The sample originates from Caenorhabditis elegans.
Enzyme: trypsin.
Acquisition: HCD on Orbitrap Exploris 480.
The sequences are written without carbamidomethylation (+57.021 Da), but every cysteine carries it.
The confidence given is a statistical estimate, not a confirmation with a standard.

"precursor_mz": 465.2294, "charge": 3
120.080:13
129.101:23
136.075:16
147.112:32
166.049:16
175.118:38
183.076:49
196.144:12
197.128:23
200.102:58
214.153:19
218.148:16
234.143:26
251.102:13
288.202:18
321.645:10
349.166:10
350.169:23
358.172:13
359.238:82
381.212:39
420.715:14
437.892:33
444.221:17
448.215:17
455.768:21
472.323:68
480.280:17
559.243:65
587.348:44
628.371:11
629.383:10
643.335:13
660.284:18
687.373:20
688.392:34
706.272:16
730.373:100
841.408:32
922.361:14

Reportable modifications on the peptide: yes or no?
Yes - oxidation on M6.

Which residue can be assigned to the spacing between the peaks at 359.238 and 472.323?
Difference 113.085, in line with leucine or isoleucine (L/I) (residue mass 113.084).

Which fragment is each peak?
- y1, 175.118
- y2, 288.202
- y3, 359.238
- y4, 472.323
- y5, 587.348
- y6, 688.392
- b4, 444.221
- b5, 559.243
- b6, 706.272
- b8, 922.361

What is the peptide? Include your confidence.
1. DRTADM[Oxidation]TDIALR (prob. 0.99)

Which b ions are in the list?
b4, b5, b6 and b8.

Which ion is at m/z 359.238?
The annotation at m/z 359.238 is y3, which stands for the last 3 residues (ALR), charge 1+.

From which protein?
HTH OST-type domain-containing protein (lotr-1, A5Z2T6), residues 362 to 373.

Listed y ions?
y1, y2, y3, y4, y5 and y6.